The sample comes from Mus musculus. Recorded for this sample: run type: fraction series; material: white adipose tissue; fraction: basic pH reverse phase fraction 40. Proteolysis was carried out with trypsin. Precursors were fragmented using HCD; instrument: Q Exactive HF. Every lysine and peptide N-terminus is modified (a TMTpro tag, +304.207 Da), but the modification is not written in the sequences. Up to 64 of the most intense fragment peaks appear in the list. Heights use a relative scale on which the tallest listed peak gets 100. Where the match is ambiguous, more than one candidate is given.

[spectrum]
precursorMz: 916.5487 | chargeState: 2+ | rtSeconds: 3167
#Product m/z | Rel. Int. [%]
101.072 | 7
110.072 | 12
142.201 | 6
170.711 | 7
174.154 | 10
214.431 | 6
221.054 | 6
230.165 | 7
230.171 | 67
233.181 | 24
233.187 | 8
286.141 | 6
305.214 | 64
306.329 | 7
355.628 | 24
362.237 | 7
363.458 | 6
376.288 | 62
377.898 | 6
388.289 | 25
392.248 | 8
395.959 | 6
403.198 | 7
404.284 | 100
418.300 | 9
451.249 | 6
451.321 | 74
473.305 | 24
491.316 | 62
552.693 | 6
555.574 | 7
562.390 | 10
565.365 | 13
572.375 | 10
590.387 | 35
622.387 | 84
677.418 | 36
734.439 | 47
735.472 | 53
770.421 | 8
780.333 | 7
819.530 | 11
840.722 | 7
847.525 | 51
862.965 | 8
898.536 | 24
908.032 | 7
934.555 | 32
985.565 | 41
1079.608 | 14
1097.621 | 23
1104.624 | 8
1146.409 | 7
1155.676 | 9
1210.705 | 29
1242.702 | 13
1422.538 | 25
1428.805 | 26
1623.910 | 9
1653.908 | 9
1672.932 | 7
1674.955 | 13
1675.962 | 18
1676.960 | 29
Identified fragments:
- y1, 451.32
- y2, 565.37
- y3, 622.39
- y4, 735.47
- y5, 898.54
- y6, 985.57
- y8, 1155.68
- y9, 1242.70
- y11, 1428.81
- b1, 404.28
- b2, 491.32
- b3, 590.39
- b4, 677.42
- b5, 734.44
- b6, 847.53
- b7, 934.56
- b8, 1097.62
- b9, 1210.71
- b2-H2O, 473.31
- b3-H2O, 572.38
- b8-H2O, 1079.61
- a1, 376.29
- a3, 562.39
- a6, 819.53
- precursor-NH3++, 908.03
- whole tag, 305.21
Proposed sequence: VSVSGISYLGNK
Confidence in the match: almost certain
Alternatives: nothing close
Modifications: only the fixed ones
Monoisotopic mass: 1831.0700 Da
Explained intensity: 68%
Bond coverage: 11 of 11
Organism: Mus musculus
Measured neutral mass: 1831.083 Da